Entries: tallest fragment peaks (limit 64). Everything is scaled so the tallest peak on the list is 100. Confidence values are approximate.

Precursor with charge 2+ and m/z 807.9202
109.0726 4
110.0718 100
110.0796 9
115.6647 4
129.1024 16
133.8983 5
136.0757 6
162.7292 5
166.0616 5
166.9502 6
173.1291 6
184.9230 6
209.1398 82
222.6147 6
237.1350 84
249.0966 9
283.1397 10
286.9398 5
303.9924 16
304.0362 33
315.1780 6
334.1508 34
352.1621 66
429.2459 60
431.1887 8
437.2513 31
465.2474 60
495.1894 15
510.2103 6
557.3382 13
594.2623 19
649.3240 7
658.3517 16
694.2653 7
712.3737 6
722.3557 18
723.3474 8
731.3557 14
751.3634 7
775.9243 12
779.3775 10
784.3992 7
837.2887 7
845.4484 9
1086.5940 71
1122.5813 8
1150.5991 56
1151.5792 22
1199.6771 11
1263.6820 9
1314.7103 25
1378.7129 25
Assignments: {"110.0718": "imm H", "129.1024": "y1-H2O", "136.0757": "imm Y", "209.1398": "a2", "237.1350": "b2", "283.1397": "int PGQ", "334.1508": "b3-H2O", "352.1621": "b3", "429.2459": "y4", "437.2513": "a4", "465.2474": "b4", "495.1894": "int PSYM[+15.9949]", "557.3382": "y5", "594.2623": "int PSYM[+15.9949]V", "649.3240": "b6", "722.3557": "int PSYM[+15.9949]VK", "775.9243": "p-CH4SO(2+)", "1086.5940": "y10-CH4SO", "1150.5991": "y10", "1199.6771": "y11-CH4SO", "1263.6820": "y11", "1314.7103": "y12-CH4SO", "1378.7129": "y12"}
Leading candidate: HVDIPSYM[+15.9949]VKPGQK
Estimated confidence: 90%
Alternative assignments: none close
Mods: oxidation on M8 | Chemical formula: C72H115N19O21S | Monoisotopic mass: 1613.8236 Da | Precursor mass error: +1.4 ppm | Intensity explained: 76% | Cleavages seen: 6 of 13 | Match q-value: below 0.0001 | From protein: Small ribosomal subunit protein uS4 (rpsD, A0AAI8QGD9) | Residues: 131-144 | Protein's organism: Helicobacter cinaedi | Neutral mass: 1613.826 Da

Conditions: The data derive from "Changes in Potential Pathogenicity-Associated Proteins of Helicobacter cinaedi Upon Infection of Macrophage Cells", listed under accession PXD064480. Sample from Helicobacter cinaedi CCUG 18818 = ATCC BAA-847. Experimental condition: strain: ATCC BAA-847. Digestion protease: trypsin. Which instrument? Q Exactive HF.